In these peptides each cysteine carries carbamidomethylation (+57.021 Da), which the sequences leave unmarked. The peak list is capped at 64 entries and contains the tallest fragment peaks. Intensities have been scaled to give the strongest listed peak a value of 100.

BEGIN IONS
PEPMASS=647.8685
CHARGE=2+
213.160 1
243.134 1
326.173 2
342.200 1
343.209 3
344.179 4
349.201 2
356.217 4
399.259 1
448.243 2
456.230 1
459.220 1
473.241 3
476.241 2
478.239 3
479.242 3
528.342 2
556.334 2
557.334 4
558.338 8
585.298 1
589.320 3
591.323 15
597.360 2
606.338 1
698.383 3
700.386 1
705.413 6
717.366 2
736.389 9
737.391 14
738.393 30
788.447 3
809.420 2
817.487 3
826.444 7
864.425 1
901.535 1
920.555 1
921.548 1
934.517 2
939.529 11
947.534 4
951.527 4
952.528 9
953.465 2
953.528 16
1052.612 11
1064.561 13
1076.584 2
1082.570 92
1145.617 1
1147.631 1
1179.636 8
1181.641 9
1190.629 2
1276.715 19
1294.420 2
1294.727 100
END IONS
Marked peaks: 243.134 (b2), 356.217 (b3), 448.243 (y3), 585.298 (y4), 591.323 (y9^2), 597.360 (b5), 698.383 (y5), 809.420 (y6-17), 826.444 (y6), 939.529 (y7), 1052.612 (y8), 1181.641 (y9)
Best candidate: LEILQIHTK[hydroxyisobutyryl]N, 40%
Precursor neutral mass: 1293.722 Da

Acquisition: The sample was prepared from Mus musculus. The enzyme used for digestion was trypsin. The peptides were measured on timsTOF Pro. The software merged each recognised isotope cluster into one peak at charge 1.